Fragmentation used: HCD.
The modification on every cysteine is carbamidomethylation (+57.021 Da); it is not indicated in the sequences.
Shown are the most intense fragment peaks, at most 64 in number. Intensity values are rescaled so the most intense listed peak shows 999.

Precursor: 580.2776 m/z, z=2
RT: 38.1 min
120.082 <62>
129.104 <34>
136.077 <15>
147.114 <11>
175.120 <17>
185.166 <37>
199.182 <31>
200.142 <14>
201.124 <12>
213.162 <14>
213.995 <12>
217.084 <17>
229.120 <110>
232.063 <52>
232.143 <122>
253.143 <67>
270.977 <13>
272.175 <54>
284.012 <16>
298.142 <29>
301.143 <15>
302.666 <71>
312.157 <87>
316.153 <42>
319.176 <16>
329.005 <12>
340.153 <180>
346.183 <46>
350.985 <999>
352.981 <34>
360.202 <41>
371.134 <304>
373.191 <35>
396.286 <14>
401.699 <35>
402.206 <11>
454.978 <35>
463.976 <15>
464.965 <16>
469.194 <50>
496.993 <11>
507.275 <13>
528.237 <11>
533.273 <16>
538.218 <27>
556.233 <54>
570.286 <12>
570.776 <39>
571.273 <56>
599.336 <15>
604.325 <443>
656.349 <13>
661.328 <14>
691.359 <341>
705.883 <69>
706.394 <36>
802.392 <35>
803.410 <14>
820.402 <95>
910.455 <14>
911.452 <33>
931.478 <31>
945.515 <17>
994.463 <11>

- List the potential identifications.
  [Gln->pyro-Glu]-QEVESPFQGR
Certainty: firm

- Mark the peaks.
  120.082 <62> imm. F
129.104 <34> ?
136.077 <15> ?
147.114 <11> ?
175.120 <17> y1
185.166 <37> ?
199.182 <31> ?
200.142 <14> ?
201.124 <12> internal-EV-28
213.162 <14> ?
213.995 <12> ?
217.084 <17> internal-ES
229.120 <110> internal-EV
232.063 <52> ?
232.143 <122> y2
253.143 <67> ?
270.977 <13> ?
272.175 <54> ?
284.012 <16> ?
298.142 <29> internal-VES-18
301.143 <15> ?
302.666 <71> y5^2
312.157 <87> a3
316.153 <42> internal-VES
319.176 <16> ?
329.005 <12> ?
340.153 <180> b3
346.183 <46> y6^2
350.985 <999> ?
352.981 <34> ?
360.202 <41> y3
371.134 <304> ?
373.191 <35> internal-PFQ
396.286 <14> ?
401.699 <35> y7-18^2
402.206 <11> ?
454.978 <35> ?
463.976 <15> ?
464.965 <16> ?
469.194 <50> b4
496.993 <11> ?
507.275 <13> y4
528.237 <11> a5
533.273 <16> ?
538.218 <27> b5-18
556.233 <54> b5
570.286 <12> ?
570.776 <39> ?
571.273 <56> precursor-18^2
599.336 <15> ?
604.325 <443> y5
656.349 <13> ?
661.328 <14> ?
691.359 <341> y6
705.883 <69> ?
706.394 <36> ?
802.392 <35> y7-18
803.410 <14> ?
820.402 <95> y7
910.455 <14> ?
911.452 <33> ?
931.478 <31> ?
945.515 <17> ?
994.463 <11> ?

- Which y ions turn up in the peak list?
  y1, y2, y3, y4, y5, y6 and y7.